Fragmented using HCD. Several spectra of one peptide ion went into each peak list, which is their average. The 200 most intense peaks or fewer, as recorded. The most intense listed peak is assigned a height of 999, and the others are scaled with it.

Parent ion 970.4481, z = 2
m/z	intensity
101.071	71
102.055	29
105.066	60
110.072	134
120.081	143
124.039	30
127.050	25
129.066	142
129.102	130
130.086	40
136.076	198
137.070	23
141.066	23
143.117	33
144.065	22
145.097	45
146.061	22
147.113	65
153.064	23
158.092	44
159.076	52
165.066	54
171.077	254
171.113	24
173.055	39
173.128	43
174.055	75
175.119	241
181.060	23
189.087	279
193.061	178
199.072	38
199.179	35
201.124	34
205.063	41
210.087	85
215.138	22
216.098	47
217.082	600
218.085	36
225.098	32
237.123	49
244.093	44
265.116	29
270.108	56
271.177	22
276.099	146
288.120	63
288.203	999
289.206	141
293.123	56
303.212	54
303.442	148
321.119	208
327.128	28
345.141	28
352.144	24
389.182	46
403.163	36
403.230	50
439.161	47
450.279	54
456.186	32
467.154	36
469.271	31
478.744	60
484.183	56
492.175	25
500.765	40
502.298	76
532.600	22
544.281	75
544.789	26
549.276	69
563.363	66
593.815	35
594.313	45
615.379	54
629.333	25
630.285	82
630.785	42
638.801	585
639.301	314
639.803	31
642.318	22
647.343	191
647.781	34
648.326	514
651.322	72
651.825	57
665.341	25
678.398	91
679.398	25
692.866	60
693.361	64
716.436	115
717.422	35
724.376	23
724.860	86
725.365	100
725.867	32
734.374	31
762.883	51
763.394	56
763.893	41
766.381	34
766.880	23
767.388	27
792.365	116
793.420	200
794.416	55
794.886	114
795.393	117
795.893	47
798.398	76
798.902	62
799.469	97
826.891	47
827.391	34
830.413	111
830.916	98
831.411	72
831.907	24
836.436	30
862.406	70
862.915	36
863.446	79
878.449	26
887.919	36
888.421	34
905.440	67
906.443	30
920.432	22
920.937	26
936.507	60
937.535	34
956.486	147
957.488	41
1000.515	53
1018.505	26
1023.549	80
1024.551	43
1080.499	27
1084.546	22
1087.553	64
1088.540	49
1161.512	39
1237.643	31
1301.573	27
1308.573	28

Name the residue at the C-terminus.
Arginine, R.

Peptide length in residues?
Length: 17 residues.

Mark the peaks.
175.12 -> y1 +R, 288.20 -> y2 +L, 403.23 -> y3 +D, 502.30 -> y4 +V, 615.38 -> y5 +I, 716.44 -> y6 +T, 1000.52 -> y8 +HM[Oxidation], 500.77 -> y8++, 1087.55 -> y9 +S, 544.28 -> y9++, 593.82 -> y10++ +V, 651.32 -> y11++ +D, 724.86 -> y12++ +F, 826.89 -> y14++ +GM[Oxidation], 862.41 -> y15++ +A, 217.08 -> b2 +TD, 288.12 -> b3 +A, 345.14 -> b4 +G, 492.18 -> b5 +M[Oxidation], 158.09 -> y1-NH3, 271.18 -> y2-NH3, 799.47 -> y7-CH4SO, 1023.55 -> y9-CH4SO, 1237.64 -> y11-CH4SO, 642.32 -> y11-H2O++, 692.87 -> y12-CH4SO++, 794.89 -> y14-CH4SO++, 830.41 -> y15-CH4SO++, 199.07 -> b2-H2O, 270.11 -> b3-H2O, 327.13 -> b4-H2O, 189.09 -> a2, 244.09 -> internal-DAG, 276.10 -> internal-AGM[Oxidation], 467.15 -> internal-GM[Oxidation]FD, 110.07 -> immonium H, 120.08 -> immonium F, 218.09 -> b2 isotope, 289.21 -> y2 isotope, 544.79 -> y9++ isotope, 594.31 -> y10++ isotope, 651.83 -> y11++ isotope, 693.36 -> y12-CH4SO++ isotope, 725.37 -> y12++ isotope, 725.87 -> y12++ 2nd isotope, 795.39 -> y14-CH4SO++ isotope, 795.89 -> y14-CH4SO++ 2nd isotope, 827.39 -> y14++ isotope, 830.92 -> y15-CH4SO++ isotope, 831.41 -> y15-CH4SO++ 2nd isotope, 831.91 -> y15-CH4SO++ 3rd isotope, 862.92 -> y15++ isotope, 1024.55 -> y9-CH4SO isotope, 1088.54 -> y9 isotope

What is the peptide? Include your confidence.
TDAGM[Oxidation]FDVSHM[Oxidation]TIVDLR
Reliability: 0.99

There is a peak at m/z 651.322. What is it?
It is y11++ at m/z 651.322: the last 11 residues (DVSHMTIVDLR), charge 2+.

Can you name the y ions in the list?
y1, y2, y3, y4, y5, y6, y8, y9, y10, y11, y12, y14 and y15.